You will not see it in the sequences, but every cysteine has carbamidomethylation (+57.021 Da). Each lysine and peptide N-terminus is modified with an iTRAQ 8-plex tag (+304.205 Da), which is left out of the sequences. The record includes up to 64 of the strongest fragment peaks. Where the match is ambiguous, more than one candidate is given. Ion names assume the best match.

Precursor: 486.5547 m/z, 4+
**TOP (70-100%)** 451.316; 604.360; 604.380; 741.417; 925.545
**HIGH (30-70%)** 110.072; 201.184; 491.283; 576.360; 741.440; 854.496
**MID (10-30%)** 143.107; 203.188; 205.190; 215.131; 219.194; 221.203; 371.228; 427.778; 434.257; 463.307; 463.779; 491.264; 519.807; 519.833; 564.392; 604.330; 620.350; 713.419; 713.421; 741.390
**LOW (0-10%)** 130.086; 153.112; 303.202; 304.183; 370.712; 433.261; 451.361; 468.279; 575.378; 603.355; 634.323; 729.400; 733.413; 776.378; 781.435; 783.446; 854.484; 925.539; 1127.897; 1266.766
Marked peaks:
  451.32 y1 +K
  564.39 y2 +L
  434.26 b1 +E
  491.28 b2 +G
  604.36 b3 +I
  741.42 b4 +H
  854.50 b5 +L
  925.54 b6 +A
  519.81 b7(2+) +L
  576.36 a3
  713.42 a4
  110.07 imm(H)
Best match: EGIHLALVELLK (99%)
Modifications: only the fixed ones
Formula: C76[13C]14H155N21[15N]2O23
Monoisotopic mass: 1942.2077 Da
Explained intensity: 46%
Bond coverage: 9 of 11
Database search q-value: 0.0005
Order taken from the database: V8-L10

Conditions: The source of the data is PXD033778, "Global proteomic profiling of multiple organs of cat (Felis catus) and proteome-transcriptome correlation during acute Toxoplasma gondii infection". Species sampled: Felis catus. Conditions of this sample: time: 7 days post-infection. Digestion was done with trypsin. Analysis was carried out on TripleTOF 5600.